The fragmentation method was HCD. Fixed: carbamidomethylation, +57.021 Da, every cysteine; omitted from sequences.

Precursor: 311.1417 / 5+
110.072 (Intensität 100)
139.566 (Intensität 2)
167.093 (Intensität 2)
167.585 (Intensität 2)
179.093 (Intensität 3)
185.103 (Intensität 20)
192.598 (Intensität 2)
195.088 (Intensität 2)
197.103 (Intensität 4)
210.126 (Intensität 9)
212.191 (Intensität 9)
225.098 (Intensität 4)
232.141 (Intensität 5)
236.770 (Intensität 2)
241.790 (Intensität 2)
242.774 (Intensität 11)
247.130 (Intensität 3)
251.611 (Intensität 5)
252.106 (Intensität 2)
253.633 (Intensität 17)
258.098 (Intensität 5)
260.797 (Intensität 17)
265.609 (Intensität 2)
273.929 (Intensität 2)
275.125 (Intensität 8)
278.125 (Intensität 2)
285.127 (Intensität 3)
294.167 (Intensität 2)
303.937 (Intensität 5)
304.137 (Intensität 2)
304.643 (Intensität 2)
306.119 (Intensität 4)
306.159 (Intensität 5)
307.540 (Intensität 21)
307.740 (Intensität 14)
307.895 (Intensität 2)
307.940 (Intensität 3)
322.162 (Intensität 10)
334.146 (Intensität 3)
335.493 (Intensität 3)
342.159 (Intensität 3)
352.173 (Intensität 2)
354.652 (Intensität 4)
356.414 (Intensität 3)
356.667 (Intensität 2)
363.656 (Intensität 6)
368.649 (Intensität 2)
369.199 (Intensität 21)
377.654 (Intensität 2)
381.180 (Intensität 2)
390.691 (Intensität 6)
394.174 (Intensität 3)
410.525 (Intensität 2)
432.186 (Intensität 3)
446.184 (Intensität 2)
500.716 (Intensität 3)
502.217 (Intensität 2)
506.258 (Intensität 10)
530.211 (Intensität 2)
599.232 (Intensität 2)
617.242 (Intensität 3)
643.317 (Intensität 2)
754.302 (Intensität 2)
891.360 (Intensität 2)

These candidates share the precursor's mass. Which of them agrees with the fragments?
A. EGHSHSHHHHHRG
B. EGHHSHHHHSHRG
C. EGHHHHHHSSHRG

A; EGHSHSHHHHHRG. Series b and y, matched ions: 11 for A, 4 for B and 3 for C.

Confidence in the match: secure
Ion assignments:
110.072  imm(H)
307.540  parent-18^5+
369.199  y3
185.103  y3^2+
260.797  y6^3+
253.633  y4^2+
307.740  parent-17^5+
322.162  y5^2+
506.258  y4
275.125  HH internal
390.691  y6^2+
232.141  y2
306.119  b3-18
197.103  HS-28 internal
225.098  HS internal
335.493  y8^3+
307.940  parent-17^5+ M+1
617.242  b6-18
247.130  HH-28 internal
446.184  b8-18^2+
381.180  y9^3+
643.317  y5
265.609  b5-18^2+
530.211  b5-18
195.088  GH internal
167.093  GH-28 internal
273.929  y11^5+
377.654  b7-18^2+
352.173  y3-17
294.167  HR internal
754.302  b7-18
891.360  b8-18